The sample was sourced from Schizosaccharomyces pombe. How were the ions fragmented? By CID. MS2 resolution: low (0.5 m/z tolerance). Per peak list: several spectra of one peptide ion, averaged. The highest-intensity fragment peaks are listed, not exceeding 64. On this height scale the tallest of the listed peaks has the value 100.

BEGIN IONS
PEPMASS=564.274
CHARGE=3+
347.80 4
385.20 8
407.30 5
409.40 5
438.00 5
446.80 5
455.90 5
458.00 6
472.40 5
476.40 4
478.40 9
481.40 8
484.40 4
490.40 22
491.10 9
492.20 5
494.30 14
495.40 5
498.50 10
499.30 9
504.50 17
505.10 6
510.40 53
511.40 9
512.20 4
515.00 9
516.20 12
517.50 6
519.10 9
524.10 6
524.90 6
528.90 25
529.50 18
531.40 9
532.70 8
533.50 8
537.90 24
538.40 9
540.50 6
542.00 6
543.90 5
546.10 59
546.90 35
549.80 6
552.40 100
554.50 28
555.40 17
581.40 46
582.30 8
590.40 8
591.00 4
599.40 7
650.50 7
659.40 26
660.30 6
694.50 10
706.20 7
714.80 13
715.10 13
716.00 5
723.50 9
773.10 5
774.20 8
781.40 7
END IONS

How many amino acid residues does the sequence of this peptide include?
Peptide length = 17 residues.

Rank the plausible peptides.
SGTQGSHGPTSLSSM[Oxidation]LK (0.99)

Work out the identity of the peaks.
y3 407.30
y4 494.30
y4 isotope 495.40
y10++ 519.10
y5 581.40
y5 isotope 582.30
y13++ 659.40
y6 694.50
y14++ 723.50
y7 781.40